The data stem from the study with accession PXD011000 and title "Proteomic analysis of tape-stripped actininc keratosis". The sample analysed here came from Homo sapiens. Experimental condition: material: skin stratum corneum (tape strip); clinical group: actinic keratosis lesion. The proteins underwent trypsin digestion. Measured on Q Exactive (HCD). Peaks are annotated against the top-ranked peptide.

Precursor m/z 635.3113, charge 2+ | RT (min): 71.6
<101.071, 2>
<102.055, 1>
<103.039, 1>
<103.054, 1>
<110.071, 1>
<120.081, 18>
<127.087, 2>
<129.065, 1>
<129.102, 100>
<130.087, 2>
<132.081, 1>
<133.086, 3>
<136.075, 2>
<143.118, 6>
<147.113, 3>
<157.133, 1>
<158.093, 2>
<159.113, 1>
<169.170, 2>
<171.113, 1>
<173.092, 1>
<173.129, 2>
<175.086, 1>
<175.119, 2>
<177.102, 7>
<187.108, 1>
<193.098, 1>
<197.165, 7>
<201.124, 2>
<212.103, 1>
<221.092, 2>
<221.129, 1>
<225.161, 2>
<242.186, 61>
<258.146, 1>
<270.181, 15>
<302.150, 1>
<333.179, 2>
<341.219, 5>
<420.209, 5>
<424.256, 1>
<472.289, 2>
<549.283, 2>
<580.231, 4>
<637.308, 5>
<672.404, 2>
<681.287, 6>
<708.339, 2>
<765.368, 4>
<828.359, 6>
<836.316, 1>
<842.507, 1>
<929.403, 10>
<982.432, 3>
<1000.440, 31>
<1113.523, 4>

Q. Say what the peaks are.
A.
m/z 147.113: y1
m/z 333.179: y3
m/z 420.209: y4
m/z 681.287: y6
m/z 828.359: y7
m/z 929.403: y8
m/z 1000.440: y9
m/z 1113.523: y10
m/z 270.181: b2
m/z 341.219: b3
m/z 130.087: y1-17
m/z 258.146: y2-18
m/z 982.432: y9-18
m/z 424.256: b4-18
m/z 129.102: a1
m/z 242.186: a2
m/z 173.092: internal-AT
m/z 102.055: E immonium
m/z 120.081: F immonium

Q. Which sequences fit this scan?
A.
- (cam)-VIATFTC(cam)SGEK (fairly high)